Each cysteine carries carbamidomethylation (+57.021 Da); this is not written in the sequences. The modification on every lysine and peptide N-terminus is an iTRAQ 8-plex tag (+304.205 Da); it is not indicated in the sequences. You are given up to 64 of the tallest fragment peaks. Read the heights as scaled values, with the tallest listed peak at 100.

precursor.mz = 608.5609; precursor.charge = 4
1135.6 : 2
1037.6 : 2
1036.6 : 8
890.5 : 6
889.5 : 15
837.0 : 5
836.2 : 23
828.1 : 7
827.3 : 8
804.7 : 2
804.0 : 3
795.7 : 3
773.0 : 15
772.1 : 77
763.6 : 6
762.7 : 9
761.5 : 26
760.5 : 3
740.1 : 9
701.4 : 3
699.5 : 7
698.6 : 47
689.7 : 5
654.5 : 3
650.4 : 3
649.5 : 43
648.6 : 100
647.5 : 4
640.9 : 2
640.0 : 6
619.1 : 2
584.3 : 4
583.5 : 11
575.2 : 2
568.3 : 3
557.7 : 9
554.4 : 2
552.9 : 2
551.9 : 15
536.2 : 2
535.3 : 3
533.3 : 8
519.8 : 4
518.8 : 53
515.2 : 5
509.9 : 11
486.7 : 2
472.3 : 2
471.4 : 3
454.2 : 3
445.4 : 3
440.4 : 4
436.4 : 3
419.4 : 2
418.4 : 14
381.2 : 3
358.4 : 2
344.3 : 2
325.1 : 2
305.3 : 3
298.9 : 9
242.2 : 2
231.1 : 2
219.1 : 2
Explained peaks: 298.9 is y4++, 471.4 is y7++ +TED, 535.3 is y8++ +Q, 648.6 is y10++ +LN, 698.6 is y11++ +V, 772.1 is y12++ +M[+15.9949], 836.2 is y13++ +Q, 557.7 is y13+++, 418.4 is b1 +I, 533.3 is b2 +D, 761.5 is b4 +DL, 889.5 is b5 +Q, 1036.6 is b6 +M[+15.9949], 518.8 is b6++, 1135.6 is b7 +V, 583.5 is y9-H2O++, 827.3 is y13-H2O++ or y13-NH3++, 419.4 is b1 iso1, 762.7 is b4 iso1, 890.5 is b5 iso1, 1037.6 is b6 iso1
First choice: IDDLQM[+15.9949]VLNQTEDHRQR - 0.99
PTMs: oxidation on M6
Precursor error: -3.4 ppm
Source protein: V-type proton ATPase 116 kDa subunit a 1 (Atp6v0a1, P25286)
Observed mass: 2430.214 Da
Residues whose order the peaks leave open: D3-L4, L8-N9, T11-D13, H14-R17

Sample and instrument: The sample is from Rattus rattus. Experimental condition: material: INS-1E insulinoma cells; strain: INS-1E. Protease used: trypsin. Instrument: LTQ Orbitrap Velos; fragmentation: CID. Fragments were measured at unit resolution, so match them within 0.5 m/z.